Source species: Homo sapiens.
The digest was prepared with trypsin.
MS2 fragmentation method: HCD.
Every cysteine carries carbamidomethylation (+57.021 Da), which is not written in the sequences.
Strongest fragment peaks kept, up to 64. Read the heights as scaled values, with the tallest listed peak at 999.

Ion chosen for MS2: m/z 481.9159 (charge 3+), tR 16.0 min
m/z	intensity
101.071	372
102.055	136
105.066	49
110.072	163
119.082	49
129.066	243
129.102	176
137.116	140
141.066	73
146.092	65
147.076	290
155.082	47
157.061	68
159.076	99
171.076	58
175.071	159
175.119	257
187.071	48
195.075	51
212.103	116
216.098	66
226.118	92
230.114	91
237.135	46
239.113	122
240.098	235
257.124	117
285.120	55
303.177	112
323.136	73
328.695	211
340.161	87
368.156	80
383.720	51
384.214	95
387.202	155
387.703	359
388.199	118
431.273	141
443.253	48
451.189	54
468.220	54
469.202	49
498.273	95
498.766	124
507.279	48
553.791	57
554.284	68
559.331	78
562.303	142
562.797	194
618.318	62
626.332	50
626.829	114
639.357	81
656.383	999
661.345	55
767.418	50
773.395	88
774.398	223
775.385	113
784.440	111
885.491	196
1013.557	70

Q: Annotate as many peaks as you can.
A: {"101.07": "imm(Q)", "147.08": "a_2", "157.06": "b_2-H2O", "175.07": "b_2", "175.12": "y_1", "212.10": "internal QT-H2O", "216.10": "internal SQ", "226.12": "internal QP", "230.11": "internal QT", "257.12": "internal QQ", "285.12": "b_3-H2O", "303.18": "y_2", "328.70": "y_5(2+)", "384.21": "y_6-NH3(2+)", "431.27": "y_3", "443.25": "y_7(2+)", "498.27": "y_8-H2O(2+)", "498.77": "y_8-NH3(2+)", "507.28": "y_8(2+)", "559.33": "y_4", "562.30": "y_9-H2O(2+)", "562.80": "y_9-NH3(2+)", "626.33": "y_10-H2O(2+)", "626.83": "y_10-NH3(2+)", "639.36": "y_5-NH3", "656.38": "y_5", "767.42": "y_6-NH3", "784.44": "y_6", "885.49": "y_7", "1013.56": "y_8"}

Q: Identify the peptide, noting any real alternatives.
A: {"SSQQQTQPQKQR": 0.99}

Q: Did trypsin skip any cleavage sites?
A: The sequence shows 1: after K10.